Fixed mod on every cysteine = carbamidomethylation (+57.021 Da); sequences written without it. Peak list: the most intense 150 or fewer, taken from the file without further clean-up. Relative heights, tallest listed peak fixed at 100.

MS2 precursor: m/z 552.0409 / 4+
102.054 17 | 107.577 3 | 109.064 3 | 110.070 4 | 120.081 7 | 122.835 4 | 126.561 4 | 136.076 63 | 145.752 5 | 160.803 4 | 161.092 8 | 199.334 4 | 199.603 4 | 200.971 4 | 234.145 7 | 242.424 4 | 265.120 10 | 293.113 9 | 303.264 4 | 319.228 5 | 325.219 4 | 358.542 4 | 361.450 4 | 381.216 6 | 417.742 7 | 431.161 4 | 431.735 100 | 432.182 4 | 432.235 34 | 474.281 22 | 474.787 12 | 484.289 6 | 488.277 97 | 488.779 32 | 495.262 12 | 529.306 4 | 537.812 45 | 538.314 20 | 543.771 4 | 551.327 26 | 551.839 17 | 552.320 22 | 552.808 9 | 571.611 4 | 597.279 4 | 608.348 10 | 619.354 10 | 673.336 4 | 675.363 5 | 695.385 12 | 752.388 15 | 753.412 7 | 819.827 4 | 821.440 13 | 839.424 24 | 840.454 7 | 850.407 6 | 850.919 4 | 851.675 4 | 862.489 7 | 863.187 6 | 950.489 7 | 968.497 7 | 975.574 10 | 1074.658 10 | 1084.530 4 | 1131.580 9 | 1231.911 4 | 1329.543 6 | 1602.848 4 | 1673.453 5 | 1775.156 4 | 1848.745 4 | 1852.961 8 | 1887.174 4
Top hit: HLRVNQNLVYESGSLNFSK (confidence 99%)
Chemical formula: C97H153N29O30 | Calculated mass: 2204.1338 Da | Mass error: +0.3 ppm | Share of listed intensity explained: 61% | Protein: Apolipoprotein B-100 (APOB, P04114) | Residues: 2967-2985 | Taxon: Homo sapiens
Labelled peaks: 234.145 y2, 381.216 y3, 495.262 y4, 608.348 y5, 695.385 y6, 752.388 y7, 839.424 y8, 850.407 y15^2, 431.735 b7^2, 488.277 b8^2, 537.812 b9^2, 619.354 b10^2, 109.064 y2-NH3^2, 529.306 b9-NH3^2, 675.363 b11-NH3^2, 265.120 internal-YE-CO, 293.113 internal-YE, 102.054 E immonium, 110.070 H immonium, 120.081 F immonium, 136.076 Y immonium, 432.235 b7^2 iso1, 488.779 b8^2 iso1, 538.314 b9^2 iso1

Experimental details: Biological source: Homo sapiens. Proteins were proteolysed with trypsin. The technique used to fragment the peptides was HCD.